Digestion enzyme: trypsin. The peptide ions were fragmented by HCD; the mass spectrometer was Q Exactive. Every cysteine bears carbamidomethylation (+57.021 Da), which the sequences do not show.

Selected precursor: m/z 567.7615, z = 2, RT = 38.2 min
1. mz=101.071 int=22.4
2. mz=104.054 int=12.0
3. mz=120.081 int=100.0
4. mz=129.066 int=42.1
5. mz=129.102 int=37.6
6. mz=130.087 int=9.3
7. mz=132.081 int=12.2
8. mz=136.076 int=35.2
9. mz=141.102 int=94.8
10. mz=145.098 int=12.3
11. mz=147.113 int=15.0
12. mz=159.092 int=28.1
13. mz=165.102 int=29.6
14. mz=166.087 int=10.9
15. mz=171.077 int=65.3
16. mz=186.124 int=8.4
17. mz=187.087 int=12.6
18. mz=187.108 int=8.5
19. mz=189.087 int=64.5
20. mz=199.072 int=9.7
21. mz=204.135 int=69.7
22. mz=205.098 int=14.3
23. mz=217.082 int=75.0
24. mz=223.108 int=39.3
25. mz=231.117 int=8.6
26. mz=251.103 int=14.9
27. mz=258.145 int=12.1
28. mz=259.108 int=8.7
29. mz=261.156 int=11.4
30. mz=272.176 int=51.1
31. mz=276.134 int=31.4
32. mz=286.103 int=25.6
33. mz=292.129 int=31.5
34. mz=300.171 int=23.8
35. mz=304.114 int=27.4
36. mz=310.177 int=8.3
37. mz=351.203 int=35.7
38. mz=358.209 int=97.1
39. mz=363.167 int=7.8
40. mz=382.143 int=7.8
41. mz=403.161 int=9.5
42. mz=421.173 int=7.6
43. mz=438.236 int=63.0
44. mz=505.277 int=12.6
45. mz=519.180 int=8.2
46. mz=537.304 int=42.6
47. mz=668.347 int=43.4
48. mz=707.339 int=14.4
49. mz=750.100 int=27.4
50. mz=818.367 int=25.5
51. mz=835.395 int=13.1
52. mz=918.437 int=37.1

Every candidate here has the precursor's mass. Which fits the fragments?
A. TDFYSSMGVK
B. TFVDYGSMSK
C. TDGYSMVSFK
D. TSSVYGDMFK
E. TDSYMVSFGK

It's E: TDSYMVSFGK.

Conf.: 0.99
Peaks accounted for: {"y_1": 147.113, "y_2": 204.135, "y_3": 351.203, "y_4": 438.236, "y_5": 537.304, "y_6": 668.347, "y_8": 918.437, "b_2": 217.082, "b_3": 304.114, "y_1-H2O": 129.102, "y_1-NH3": 130.087, "y_2-H2O": 186.124, "y_2-NH3": 187.108, "b_2-H2O": 199.072, "b_3-H2O": 286.103, "a_2": 189.087, "FG internal": 205.098, "SY-CO internal": 223.108, "MV internal": 231.117, "SY internal": 251.103, "SFG internal": 292.129, "SYM internal": 382.143, "imm. M": 104.054, "imm. F": 120.081, "imm. Y": 136.076}